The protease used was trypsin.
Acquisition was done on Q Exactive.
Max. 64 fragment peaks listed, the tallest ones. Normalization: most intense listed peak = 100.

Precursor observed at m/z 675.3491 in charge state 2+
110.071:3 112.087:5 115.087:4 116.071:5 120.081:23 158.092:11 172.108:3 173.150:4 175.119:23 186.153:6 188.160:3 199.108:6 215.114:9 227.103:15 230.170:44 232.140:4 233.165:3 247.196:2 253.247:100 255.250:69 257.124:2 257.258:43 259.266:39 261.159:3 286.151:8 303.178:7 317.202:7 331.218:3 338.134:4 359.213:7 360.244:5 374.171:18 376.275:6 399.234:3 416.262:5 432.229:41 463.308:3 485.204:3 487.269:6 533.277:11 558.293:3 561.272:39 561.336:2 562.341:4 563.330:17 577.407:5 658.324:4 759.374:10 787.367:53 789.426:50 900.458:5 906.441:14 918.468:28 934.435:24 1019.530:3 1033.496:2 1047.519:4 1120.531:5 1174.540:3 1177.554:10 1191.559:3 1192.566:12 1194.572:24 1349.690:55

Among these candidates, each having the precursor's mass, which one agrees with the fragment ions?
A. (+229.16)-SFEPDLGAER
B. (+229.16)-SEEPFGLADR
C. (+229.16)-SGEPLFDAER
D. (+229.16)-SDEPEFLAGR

(+229.16)-SDEPEFLAGR (D). A count of matched b and y ions gives 4 for A, 3 for B, 3 for C and 15 for D.

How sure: 99%
What each peak is: 112.087 (imm. R-NH3); 120.081 (imm. F); 158.092 (y1-NH3+); 175.119 (y1+); 215.114 (y2-NH3+); 230.170 (tag ion); 232.140 (y2+); 286.151 (y3-NH3+); 303.178 (y3+); 317.202 (b1+); 374.171 (internal-PEF); 399.234 (y4-NH3+); 416.262 (y4+); 432.229 (b2+); 533.277 (a3+); 558.293 (internal-PEFLA); 561.272 (b3+); 563.330 (y5+); 658.324 (b4+); 759.374 (a5+); 787.367 (b5+); 789.426 (y7+); 900.458 (y8-H2O+); 906.441 (a6+); 918.468 (y8+); 934.435 (b6+); 1019.530 (a7+); 1033.496 (y9+); 1047.519 (b7+); 1349.690 (p+)